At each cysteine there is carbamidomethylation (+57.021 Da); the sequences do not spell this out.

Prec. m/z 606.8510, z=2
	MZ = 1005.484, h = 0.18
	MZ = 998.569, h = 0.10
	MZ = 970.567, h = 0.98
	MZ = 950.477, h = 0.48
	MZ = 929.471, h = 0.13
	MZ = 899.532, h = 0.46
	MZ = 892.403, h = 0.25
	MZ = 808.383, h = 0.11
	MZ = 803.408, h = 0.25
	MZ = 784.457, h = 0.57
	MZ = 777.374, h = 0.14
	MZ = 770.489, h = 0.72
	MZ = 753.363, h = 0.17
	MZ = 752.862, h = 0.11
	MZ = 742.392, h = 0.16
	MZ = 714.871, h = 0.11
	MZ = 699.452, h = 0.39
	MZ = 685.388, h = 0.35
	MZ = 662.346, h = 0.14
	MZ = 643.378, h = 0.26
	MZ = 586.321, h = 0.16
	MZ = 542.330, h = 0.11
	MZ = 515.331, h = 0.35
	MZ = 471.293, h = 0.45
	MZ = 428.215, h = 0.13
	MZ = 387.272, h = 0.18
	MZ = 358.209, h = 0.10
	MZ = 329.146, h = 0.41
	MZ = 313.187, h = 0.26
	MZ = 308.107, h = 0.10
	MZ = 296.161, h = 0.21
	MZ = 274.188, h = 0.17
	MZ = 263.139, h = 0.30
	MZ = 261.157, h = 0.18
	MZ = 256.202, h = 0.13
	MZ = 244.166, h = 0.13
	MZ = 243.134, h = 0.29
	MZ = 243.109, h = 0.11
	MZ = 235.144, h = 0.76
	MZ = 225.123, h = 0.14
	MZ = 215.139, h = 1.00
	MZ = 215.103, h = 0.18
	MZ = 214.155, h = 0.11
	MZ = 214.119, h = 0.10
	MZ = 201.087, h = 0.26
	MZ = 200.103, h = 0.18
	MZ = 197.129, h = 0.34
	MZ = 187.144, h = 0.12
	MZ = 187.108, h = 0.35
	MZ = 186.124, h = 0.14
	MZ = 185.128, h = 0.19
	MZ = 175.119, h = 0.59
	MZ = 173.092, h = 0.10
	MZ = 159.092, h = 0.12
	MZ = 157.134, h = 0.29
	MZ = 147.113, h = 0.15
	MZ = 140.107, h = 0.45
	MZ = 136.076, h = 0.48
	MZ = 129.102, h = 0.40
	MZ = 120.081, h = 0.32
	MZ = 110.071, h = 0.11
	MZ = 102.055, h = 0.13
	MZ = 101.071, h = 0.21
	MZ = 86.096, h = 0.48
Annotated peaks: 175.12: y1+, 274.19: y2+, 387.27: y3+, 515.33: y4+, 699.45: y5+, 770.49: y6+, 899.53: y7+, 970.57: y8+, 542.33: y9++, 243.13: b2+, 225.12: b2-H2O+, 296.16: b3-H2O+, 102.06: a1+, 215.14: a2+, 86.10: immonium L/I, 101.07: immonium Q
Plausible peptides:
1) EIAEAK[+56.0262]QIVR 0.90
Modifications: propionylation on K6
Molecular formula: C53H93N15O17
Theoretical neutral mass: 1211.6874 Da
Backbone bonds with an ion: 9 of 9
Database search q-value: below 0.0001
Protein: THO complex subunit 2 (THOC2, Q8NI27)
Position in protein: 302-311
Taxon: Homo sapiens
Measured neutral mass: 1211.687 Da
Order not fixed by the main ion series: none

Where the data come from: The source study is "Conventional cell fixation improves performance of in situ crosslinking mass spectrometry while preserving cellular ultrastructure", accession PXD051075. Species listed for the study: Escherichia coli and Homo sapiens. The proteins were cleaved with trypsin. Acquisition details: instrument Orbitrap Eclipse, fragmentation HCD.